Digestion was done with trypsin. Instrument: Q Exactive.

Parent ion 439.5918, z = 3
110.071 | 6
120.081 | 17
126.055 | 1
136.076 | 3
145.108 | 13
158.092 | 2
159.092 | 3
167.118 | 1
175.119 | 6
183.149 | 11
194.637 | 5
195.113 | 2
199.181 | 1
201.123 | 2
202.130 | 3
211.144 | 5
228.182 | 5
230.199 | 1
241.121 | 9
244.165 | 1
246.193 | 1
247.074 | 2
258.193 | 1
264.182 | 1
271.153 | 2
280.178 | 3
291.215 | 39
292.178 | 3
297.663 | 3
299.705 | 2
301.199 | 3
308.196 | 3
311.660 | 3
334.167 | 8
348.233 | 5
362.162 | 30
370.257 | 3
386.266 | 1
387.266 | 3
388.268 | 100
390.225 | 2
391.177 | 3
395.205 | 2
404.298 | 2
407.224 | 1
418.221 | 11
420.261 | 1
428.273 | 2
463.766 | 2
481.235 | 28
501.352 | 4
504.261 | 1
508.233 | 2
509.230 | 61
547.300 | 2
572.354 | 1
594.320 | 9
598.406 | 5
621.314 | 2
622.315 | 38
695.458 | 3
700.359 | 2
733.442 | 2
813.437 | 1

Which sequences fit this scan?
(+144.10)-GC(+57.02)FLPPLPK(+144.10)
Conf.: 0.99
Not ruled out: none in contention

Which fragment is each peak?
[(388.268, "y2"), (509.230, "b3"), (291.215, "y1"), (622.315, "b4"), (362.162, "b2"), (481.235, "a3"), (120.081, "immonium F"), (145.108, "tag ion"), (183.149, "int. LP-CO"), (594.320, "a4"), (334.167, "a2"), (598.406, "y4"), (194.637, "y2++"), (211.144, "int. LP"), (348.233, "y5++"), (501.352, "y3"), (202.130, "b1"), (695.458, "y5"), (308.196, "int. LPP"), (370.257, "y2-H2O"), (195.113, "int. PP"), (299.705, "y4++"), (167.118, "int. PP-CO")]

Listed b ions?
b1, b2, b3 and b4.

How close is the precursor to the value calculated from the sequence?
The computed m/z is 439.5928; the error is therefore -2.3 ppm.

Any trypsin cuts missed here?
None were missed.

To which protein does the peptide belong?
Phosphatidylethanolamine-binding protein 4 (Pebp4, Q9D9G2), residues 51 to 59.